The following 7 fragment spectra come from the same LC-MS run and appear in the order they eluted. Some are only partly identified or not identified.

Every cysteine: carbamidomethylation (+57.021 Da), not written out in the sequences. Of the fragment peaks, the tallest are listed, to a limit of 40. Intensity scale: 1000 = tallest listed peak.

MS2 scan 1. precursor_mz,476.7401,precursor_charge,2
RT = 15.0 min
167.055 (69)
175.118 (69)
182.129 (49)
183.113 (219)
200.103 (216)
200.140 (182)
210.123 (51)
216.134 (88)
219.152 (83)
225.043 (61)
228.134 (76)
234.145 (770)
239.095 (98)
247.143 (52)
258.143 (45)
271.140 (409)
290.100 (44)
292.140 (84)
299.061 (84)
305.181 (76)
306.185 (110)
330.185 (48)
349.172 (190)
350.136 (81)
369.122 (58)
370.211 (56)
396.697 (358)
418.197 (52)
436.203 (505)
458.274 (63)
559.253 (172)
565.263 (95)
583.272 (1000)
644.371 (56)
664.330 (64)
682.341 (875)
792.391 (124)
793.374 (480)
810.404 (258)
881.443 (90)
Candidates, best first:
1. AAQVFSDSK (75%)
2. something unlisted (25%)
Observed mass: 951.466 Da
Assigned peaks: 200.103 is int(AQ); 200.140 is int(QV-CO); 216.134 is y2-H2O; 228.134 is int(QV); 234.145 is y2; 247.143 is int(VF); 271.140 is b3; 290.100 is int(SDS); 292.140 is y5²⁺; 349.172 is y3; 350.136 is int(FSD); 370.211 is b4; 396.697 is y7-H2O²⁺; 418.197 is y4-H2O; 436.203 is y4; 565.263 is y5-H2O; 583.272 is y5; 664.330 is y6-H2O; 682.341 is y6; 792.391 is y7-H2O; 793.374 is y7-NH3; 810.404 is y7; 881.443 is y8

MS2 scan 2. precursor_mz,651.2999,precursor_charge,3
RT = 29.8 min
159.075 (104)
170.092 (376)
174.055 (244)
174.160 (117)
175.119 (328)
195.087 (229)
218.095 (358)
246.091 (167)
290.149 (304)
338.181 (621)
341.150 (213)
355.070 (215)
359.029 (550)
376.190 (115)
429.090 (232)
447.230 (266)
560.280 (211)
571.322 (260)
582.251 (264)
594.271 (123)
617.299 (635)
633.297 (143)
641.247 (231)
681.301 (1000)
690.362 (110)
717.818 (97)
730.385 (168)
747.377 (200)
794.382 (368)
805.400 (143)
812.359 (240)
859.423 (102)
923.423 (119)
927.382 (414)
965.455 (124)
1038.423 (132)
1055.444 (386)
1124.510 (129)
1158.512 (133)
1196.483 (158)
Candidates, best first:
1. VW(kyn)LDPNEGNEISM(ox)ANSR (90%)
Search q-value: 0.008
Observed mass: 1950.878 Da
Assigned peaks: 175.119 is y1; 290.149 is b2; 341.150 is y6²⁺; 376.190 is y3; 447.230 is y4; 594.271 is y5; 617.299 is y6-CH4SO; 681.301 is y6; 717.818 is y13²⁺; 730.385 is y7-CH4SO; 794.382 is y7; 859.423 is y8-CH4SO; 923.423 is y8; 1158.512 is b10

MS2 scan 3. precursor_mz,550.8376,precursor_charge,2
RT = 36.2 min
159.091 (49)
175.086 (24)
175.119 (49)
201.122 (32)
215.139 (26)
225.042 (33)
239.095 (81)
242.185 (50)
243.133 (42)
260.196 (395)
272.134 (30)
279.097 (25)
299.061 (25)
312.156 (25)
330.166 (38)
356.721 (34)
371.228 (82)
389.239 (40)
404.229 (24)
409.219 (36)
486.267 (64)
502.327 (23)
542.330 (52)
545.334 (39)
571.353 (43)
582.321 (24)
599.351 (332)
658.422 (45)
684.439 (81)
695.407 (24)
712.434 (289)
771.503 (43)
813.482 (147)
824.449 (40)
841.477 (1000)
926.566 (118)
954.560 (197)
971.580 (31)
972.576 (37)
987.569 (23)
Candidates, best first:
1. LSEIIREIK (65%)
2. LSRELELLK (30%)
Observed mass: 1099.661 Da
Assigned peaks (top candidate): 201.122 is b2; 215.139 is int(EI-CO); 242.185 is y2-H2O; 243.133 is int(EI); 260.196 is y2; 312.156 is b3-H2O; 330.166 is b3; 356.721 is b6²⁺; 371.228 is y3-H2O; 389.239 is y3; 545.334 is y4; 658.422 is y5; 684.439 is a6; 695.407 is b6-NH3; 712.434 is b6; 771.503 is y6; 813.482 is a7; 824.449 is b7-NH3; 841.477 is b7; 926.566 is a8; 954.560 is b8

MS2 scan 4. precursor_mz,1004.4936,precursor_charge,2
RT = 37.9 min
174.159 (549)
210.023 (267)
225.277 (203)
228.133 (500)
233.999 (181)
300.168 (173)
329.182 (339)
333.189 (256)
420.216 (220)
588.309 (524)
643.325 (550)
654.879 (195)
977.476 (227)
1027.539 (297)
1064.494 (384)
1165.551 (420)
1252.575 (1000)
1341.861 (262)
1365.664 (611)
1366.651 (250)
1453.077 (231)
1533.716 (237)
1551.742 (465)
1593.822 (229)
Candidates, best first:
1. INTQWLSTSGTTEANAWK (75%)
2. something unlisted (25%)
Observed mass: 2006.973 Da
Assigned peaks: 228.133 is b2; 300.168 is int(WL); 329.182 is b3; 333.189 is y2; 643.325 is b5; 977.476 is y9; 1064.494 is y10; 1165.551 is y11; 1252.575 is y12; 1365.664 is y13; 1533.716 is y14-H2O; 1551.742 is y14

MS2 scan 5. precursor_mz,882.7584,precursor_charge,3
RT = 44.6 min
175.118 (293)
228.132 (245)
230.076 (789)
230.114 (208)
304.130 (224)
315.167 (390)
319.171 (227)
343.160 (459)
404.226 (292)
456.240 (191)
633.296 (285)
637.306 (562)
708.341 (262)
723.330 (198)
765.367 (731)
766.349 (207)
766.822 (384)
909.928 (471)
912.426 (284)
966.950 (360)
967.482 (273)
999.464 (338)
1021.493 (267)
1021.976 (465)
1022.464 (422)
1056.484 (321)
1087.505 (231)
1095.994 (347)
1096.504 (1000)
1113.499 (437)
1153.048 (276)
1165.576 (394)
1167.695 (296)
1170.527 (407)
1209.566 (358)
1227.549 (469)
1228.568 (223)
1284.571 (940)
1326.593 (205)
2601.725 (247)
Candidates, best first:
1. DGGLLMQLDGNSHVIYAEEEAAGTR (75%)
2. DGGLLMQLN(deam)GNSHVIYAEEEAAGTR (10%)
3. something unlisted (15%)
Observed mass: 2645.253 Da
Assigned peaks (top candidate): 175.118 is y1; 228.132 is int(GGL); 230.076 is b3; 230.114 is int(AGT); 315.167 is a4; 343.160 is b4; 404.226 is y4; 456.240 is b5; 909.928 is y17²⁺; 1021.493 is y19-H2O²⁺; 1021.976 is b19²⁺; 1087.505 is y20-NH3²⁺; 1095.994 is y20²⁺; 1096.504 is y10; 1113.499 is b21-NH3²⁺; 1209.566 is y11; 1227.549 is b24-H2O²⁺

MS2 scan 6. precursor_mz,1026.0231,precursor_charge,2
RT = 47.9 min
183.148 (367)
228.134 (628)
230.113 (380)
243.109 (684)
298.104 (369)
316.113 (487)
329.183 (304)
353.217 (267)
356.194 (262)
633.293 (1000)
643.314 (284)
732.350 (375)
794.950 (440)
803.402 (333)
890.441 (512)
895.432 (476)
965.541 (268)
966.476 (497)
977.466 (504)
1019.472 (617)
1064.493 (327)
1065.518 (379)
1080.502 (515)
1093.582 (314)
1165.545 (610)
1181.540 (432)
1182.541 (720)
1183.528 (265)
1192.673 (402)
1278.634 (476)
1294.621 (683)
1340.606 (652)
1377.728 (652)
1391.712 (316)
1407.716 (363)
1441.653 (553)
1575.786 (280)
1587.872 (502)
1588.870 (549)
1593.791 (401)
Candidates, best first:
1. EADFPIGQVQSTLSMSVIK at M+1 (80%)
2. EADFPIGQ(deam)VQSTLSMSVIK (5%)
3. something unlisted (15%)
Observed mass: 2050.032 Da (M+1 peak)
Assigned peaks (top candidate): 298.104 is b3-H2O; 316.113 is b3; 965.541 is y9; 1093.582 is y10; 1192.673 is y11; 1377.728 is y13; 1587.872 is y15; 1588.870 is y15+i

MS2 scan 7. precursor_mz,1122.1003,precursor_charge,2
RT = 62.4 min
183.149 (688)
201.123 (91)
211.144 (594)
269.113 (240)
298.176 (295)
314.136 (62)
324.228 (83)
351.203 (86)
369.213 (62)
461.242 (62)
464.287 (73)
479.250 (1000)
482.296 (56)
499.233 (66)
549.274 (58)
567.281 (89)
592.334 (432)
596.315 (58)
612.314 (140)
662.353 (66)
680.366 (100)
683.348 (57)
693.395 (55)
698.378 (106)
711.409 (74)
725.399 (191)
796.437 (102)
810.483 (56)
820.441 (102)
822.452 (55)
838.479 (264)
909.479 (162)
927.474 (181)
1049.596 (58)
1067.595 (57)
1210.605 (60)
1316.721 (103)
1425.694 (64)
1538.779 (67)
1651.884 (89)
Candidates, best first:
1. SEPLGTISAAPWGSALILPISY (90%)
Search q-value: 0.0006
Observed mass: 2242.186 Da
Assigned peaks: 183.149 is int(PL-CO); 201.123 is int(IS); 211.144 is int(PL); 269.113 is y2; 298.176 is int(PIS); 314.136 is b3; 324.228 is int(ILP); 369.213 is int(PLGT); 461.242 is y4-H2O; 479.250 is y4; 482.296 is int(PLGTI); 567.281 is b6-H2O; 592.334 is y5; 612.314 is int(PWGSAL); 680.366 is b7-H2O; 698.378 is b7; 927.474 is b10; 1210.605 is b12; 1316.721 is y12; 1425.694 is b15; 1538.779 is b16; 1651.884 is b17

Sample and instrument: Organism of origin: Nicotiana benthamiana. Recorded for this sample: material: leaf; treatment: biotin labelling; time: 30 min; extract: streptavidin enrichment of biotinylated proteins. The peptides result from digestion with trypsin. Fragmentation by HCD; spectra measured on Q Exactive.